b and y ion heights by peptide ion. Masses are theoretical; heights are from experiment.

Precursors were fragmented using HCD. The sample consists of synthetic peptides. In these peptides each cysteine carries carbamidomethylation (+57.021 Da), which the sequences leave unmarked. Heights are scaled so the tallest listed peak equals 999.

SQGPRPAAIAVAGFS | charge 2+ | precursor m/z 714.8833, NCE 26
216.098 30 b2
253.118 250 y2
310.140 70 y3
381.177 200 y4
383.204 10 b8++
439.746 150 b9++
475.264 999 b10++
480.245 70 y5
524.799 739 b11++
526.273 70 b5
530.301 10 y11++
551.282 40 y6
560.317 529 b12++
588.828 719 b13++
662.362 100 b14++
694.363 20 b7
765.400 60 b8
878.484 150 b9
949.521 340 b10
1048.590 330 b11
1119.627 180 b12
1176.648 270 b13
1213.669 10 y13

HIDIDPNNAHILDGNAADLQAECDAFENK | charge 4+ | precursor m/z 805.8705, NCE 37
147.113 180 y1
240.134 40 b4++
251.150 929 b2
261.156 490 y2
346.174 20 b6++
366.177 310 b3
390.198 240 y3
403.196 10 b7++
442.184 30 y7++
460.217 50 b8++
479.261 230 b4
495.736 60 b9++
509.251 10 b14+++
537.267 350 y4
547.266 20 b15+++
564.265 599 b10++
570.945 80 b16+++
594.288 999 b5
608.304 310 y5
620.807 320 b11++
677.349 250 b12++
691.341 20 b6
723.331 170 y6
734.863 310 b13++
737.026 10 b21+++
763.373 290 b14++
791.346 10 y14++
820.395 729 b15++
855.913 280 b16++
883.361 270 y7
891.432 80 b17++
919.427 60 b8
948.945 420 b18++
990.464 360 b9
1005.487 30 b19++
1012.404 230 y8
1028.472 10 y28+++
1069.517 20 b20++
1083.441 370 y9
1127.523 120 b10
1211.500 70 y10
1240.607 80 b11
1324.584 10 y11
1353.691 20 b12

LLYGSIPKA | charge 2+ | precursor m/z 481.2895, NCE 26
218.150 20 y2
227.175 360 b2
315.203 460 y3
368.205 90 y7++
390.239 20 b3
424.747 20 y8++
428.287 30 y4
515.319 50 y5
572.340 250 y6
735.404 999 y7
848.488 120 y8

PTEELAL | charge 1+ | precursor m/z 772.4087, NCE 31
199.108 250 b2
328.150 330 b3
457.193 999 b4
570.277 330 b5
641.314 220 b6